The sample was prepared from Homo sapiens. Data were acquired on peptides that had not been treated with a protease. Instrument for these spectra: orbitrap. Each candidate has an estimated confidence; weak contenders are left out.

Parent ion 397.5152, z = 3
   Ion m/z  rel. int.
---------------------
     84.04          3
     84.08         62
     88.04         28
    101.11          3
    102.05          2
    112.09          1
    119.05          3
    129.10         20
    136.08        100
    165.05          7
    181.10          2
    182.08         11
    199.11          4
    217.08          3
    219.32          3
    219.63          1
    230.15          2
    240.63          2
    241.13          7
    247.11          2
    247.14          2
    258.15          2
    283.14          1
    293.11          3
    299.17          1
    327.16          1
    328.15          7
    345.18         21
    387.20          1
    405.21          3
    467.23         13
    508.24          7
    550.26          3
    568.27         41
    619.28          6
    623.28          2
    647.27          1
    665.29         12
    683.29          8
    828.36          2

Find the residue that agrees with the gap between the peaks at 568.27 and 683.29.
Delta = 115.02; match: aspartate (D) (residue mass 115.03).

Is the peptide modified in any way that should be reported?
Negative.

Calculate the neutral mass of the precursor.
1189.524 Da, found by subtracting 1.00728 from the m/z and multiplying the difference by 3.

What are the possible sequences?
KTDYDTREY (very high)

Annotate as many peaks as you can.
m/z 182.08: y(1)
m/z 467.23: y(3)
m/z 568.27: y(4)
m/z 683.29: y(5)
m/z 230.15: b(2)
m/z 345.18: b(3)
m/z 508.24: b(4)
m/z 293.11: y(2)-H2O
m/z 550.26: y(4)-H2O
m/z 665.29: y(5)-H2O
m/z 828.36: y(6)-H2O
m/z 328.15: b(3)-NH3
m/z 101.11: a(1)
m/z 217.08: TD internal
m/z 258.15: TR internal
m/z 387.20: TRE internal
m/z 84.04: immonium E-H2O
m/z 84.08: immonium K-NH3
m/z 88.04: immonium D
m/z 102.05: immonium E
m/z 112.09: immonium R-NH3
m/z 136.08: immonium Y

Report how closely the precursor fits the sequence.
Theoretical m/z = 397.5157, thus error = -1.1 ppm.

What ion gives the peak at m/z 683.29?
m/z 683.29 is identified as y(5), representing the last 5 residues (DTREY), charge 1+.

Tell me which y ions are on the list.
y1, y3, y4 and y5.